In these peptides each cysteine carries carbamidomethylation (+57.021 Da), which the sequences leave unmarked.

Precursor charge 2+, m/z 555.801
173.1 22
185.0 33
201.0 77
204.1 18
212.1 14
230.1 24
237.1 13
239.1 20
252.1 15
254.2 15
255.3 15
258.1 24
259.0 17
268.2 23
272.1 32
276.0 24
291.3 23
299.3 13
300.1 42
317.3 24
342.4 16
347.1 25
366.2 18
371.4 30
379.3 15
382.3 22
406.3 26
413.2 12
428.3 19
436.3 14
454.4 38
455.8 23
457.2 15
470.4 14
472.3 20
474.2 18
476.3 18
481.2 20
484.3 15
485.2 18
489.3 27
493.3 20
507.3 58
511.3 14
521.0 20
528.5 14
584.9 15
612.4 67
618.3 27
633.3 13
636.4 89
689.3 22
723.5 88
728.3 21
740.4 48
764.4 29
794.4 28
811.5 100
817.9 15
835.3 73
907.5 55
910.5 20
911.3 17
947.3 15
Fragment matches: y2 +GK = 204.1; y3 +L = 317.3; y4 +H = 454.4; y6 +GT = 612.4; y7 +Q = 740.4; y8 +A = 811.5; y8++ = 406.3; y9 +V = 910.5; y9++ = 455.8; b2 +AE = 201.0; b3 +V = 300.1; b8 = 794.4; b9 +L = 907.5; y3-H2O = 299.3; y4-H2O = 436.3; a2 = 173.1; a3 = 272.1
Candidates:
* AEVAQGTHLGK [confident]
Modifications: none | Molecular formula: C47H79N15O16 | Calculated mass: 1109.5829 Da | Explained intensity: 36% | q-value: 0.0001 | Measured neutral mass: 1109.587 Da

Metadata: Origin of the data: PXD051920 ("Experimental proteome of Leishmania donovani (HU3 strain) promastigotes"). The sample is from Leishmania donovani. The sample: strain: HU3; material: promastigote cells; time: mid-logarithmic growth phase; medium: RPMI with 10% fetal bovine serum and hemin. Enzyme used for proteolysis: trypsin. The experiment used LTQ Orbitrap Velos as its mass spectrometer. Fragment m/z values are accurate only to about 0.5.